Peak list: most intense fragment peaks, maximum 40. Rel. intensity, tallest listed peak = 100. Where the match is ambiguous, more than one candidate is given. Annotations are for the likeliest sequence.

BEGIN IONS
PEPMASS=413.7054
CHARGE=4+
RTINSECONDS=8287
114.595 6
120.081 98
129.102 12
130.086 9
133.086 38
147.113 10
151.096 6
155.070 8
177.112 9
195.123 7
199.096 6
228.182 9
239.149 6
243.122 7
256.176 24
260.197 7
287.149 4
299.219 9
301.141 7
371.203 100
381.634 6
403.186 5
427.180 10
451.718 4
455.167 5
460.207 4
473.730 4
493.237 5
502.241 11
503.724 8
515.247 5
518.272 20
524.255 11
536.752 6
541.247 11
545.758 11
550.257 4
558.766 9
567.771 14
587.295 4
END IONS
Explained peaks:
ion	m/z
y(1)	147.113
y(2)	260.197
y(8)++	473.730
y(9)++	524.255
y(10)++	567.771
b(2)	256.176
b(3)	371.203
b(4)	518.272
y(1)-H2O	129.102
y(1)-NH3	130.086
y(9)-H2O++	515.247
y(10)-H2O++	558.766
b(2)-NH3	239.149
b(2)-NH3++	120.081
b(5)-H2O	587.295
a(2)	228.182
Sequence: RVDFSTATFTDILK with a calcium ion in place of two protons (+37.947 Da); the site is not settled
Estimated confidence: 90%
Measured neutral mass: 1650.792 Da

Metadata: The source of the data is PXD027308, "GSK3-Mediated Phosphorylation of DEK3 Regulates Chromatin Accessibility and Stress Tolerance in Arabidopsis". Organism of origin: Arabidopsis thaliana. Conditions of this sample: material: seedling nuclei; time: 10 days old; genotype: DEK3 T313A-GFP (phospho-null); treatment: GFP immunoprecipitation; extract: anti-GFP pull-down of cross-linked nuclear extract. Protein digestion was performed with trypsin. Instrument = Q Exactive; fragmentation = HCD.